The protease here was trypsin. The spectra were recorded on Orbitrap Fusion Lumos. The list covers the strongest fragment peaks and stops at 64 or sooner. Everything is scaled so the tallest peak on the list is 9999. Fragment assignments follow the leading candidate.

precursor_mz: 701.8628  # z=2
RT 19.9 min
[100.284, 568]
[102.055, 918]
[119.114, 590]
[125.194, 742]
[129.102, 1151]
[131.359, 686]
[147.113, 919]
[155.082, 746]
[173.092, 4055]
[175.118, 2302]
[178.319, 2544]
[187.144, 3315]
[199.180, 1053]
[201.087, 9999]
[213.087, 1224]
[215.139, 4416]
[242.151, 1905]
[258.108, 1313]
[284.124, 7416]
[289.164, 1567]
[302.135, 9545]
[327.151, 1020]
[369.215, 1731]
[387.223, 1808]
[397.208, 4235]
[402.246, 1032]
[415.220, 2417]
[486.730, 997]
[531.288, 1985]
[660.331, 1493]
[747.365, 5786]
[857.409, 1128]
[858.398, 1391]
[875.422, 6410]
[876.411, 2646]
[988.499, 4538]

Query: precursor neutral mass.
The neutral mass is 1401.711 Da, from (m/z − 1.00728) × 2.

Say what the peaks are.
175.118: y1; 289.164: y2; 402.246: y3; 531.288: y4; 660.331: y5; 747.365: y6; 875.422: y7; 988.499: y8; 201.087: b2; 302.135: b3; 415.220: b4; 857.409: y7-H2O; 858.398: y7-NH3; 284.124: b3-H2O; 397.208: b4-H2O; 173.092: a2; 387.223: a4; 187.144: internal TL-CO; 215.139: internal TL; 242.151: internal LQ; 102.055: immonium E

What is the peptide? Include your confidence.
AETLLQSEELNR
Conf.: very strong, 99%